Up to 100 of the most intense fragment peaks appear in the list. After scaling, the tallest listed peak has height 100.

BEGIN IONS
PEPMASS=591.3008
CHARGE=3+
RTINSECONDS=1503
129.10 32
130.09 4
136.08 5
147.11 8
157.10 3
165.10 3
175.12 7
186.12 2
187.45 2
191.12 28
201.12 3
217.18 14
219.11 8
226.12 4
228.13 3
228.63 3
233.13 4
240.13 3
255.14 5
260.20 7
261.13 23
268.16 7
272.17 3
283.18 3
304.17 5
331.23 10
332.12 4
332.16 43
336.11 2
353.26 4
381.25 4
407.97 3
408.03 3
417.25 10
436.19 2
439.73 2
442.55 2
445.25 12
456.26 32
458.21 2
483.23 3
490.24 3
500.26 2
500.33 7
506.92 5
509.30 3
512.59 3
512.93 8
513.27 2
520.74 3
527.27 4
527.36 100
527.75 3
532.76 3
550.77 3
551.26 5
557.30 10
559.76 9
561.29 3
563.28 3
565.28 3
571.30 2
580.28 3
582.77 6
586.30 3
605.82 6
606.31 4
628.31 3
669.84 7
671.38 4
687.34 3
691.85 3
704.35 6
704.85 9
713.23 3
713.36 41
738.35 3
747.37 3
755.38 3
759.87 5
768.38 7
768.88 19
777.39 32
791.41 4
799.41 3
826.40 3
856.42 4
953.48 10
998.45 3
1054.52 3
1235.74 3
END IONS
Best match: AFQSQRTPGNQTPSPR
Certainty: very strong, 99%
Close rivals: none
Chemical formula: C74H118N26O25
Precursor error: +2.5 ppm
Intensity explained: 34%
Backbone bonds with an ion: 12 of 15
Protein's organism: Mus musculus
Precursor neutral mass: 1770.881 Da
Stretches of unproven order: A1-F2, N10-Q11, P13-S14
Explained peaks:
* 175.12 = y1
* 191.12 = a2
* 219.11 = b2
* 228.63 = y4^2
* 255.14 = y2-NH3
* 272.17 = y2
* 456.26 = y4
* 500.26 = QSQR internal
* 557.30 = y5
* 605.82 = y11^2
* 669.84 = y12^2
* 704.35 = y13-H2O^2
* 704.85 = y13-NH3^2
* 713.36 = y13^2
* 768.38 = y14-H2O^2
* 768.88 = y14-NH3^2
* 777.39 = y14^2
* 799.41 = y7
* 856.42 = y8
* 953.48 = y9
* 1054.52 = y10

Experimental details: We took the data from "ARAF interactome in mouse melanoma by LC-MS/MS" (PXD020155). Sampled organism(s): Mus musculus. Sample details: strain: NRAS-mutated mouse melanoma cells; material: cultured melanoma cells; medium: HAM F-12 with 10% fetal bovine serum; extract: anti-ARAF immunoprecipitation, on-bead tryptic digest. Proteins were subjected to digestion with trypsin. Measured on Q Exactive HF-X (HCD).